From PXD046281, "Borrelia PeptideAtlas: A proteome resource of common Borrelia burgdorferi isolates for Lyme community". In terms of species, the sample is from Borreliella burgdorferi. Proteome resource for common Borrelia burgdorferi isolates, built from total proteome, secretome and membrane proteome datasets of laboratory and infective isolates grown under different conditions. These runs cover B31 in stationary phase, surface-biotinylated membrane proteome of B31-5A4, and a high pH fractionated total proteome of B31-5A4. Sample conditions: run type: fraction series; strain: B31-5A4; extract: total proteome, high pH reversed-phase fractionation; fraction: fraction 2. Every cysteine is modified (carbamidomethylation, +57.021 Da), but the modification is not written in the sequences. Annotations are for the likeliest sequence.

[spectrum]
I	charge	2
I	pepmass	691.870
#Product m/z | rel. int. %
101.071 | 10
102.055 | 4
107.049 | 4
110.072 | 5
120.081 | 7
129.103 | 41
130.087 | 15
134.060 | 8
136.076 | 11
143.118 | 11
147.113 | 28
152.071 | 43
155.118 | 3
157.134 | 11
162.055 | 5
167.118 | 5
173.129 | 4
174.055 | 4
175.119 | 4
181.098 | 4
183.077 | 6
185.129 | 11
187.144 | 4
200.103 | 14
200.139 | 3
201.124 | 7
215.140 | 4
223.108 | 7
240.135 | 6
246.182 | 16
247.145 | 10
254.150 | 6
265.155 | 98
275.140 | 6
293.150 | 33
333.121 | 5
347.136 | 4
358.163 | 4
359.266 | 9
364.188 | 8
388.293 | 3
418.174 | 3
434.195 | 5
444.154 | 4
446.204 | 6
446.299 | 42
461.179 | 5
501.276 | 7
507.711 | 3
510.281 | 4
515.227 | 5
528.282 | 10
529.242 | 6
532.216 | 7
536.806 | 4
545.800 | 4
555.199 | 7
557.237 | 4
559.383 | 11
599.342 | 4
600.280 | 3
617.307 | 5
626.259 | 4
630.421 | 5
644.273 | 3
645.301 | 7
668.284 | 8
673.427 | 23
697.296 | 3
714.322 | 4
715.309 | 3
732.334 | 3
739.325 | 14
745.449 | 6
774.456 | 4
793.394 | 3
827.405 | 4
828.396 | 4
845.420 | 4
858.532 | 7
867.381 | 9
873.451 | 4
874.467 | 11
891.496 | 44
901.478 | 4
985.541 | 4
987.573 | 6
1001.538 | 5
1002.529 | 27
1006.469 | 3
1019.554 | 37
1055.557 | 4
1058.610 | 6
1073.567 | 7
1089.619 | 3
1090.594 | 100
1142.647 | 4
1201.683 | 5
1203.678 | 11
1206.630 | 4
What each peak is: no assignments
Possible sequences: unknown
Precursor neutral mass: 1381.725 Da